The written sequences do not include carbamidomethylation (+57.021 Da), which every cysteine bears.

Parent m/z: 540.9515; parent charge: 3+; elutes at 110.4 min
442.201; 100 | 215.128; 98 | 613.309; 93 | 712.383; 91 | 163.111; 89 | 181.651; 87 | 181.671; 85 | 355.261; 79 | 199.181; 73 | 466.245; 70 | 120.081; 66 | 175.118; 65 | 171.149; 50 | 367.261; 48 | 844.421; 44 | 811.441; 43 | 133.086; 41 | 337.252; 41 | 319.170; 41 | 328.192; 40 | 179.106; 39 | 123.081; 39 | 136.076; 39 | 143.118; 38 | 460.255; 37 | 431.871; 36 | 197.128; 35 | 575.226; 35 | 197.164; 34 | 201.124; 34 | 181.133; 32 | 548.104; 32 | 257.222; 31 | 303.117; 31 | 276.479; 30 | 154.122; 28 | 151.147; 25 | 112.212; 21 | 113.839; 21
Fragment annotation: 613.31 is y5, 712.38 is y6, 466.25 is y4, 120.08 is immonium F, 175.12 is y1, 811.44 is y7, 319.17 is y3, 143.12 is a2
Proposed peptide: AVQPDDALVVFFGSR (fairly high)
Calculated mass: 1619.8308 Da
Precursor error: +1.2 ppm
Backbone bonds with an ion: 6 of 14
Protein: GDSL lipase Rv0518 (Rv0518, O33363)
Species: Mycobacterium tuberculosis

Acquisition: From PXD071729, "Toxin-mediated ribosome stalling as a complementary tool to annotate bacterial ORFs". Species: Mycobacterium tuberculosis H37Rv. The proteins underwent trypsin digestion. MS used: Orbitrap Eclipse.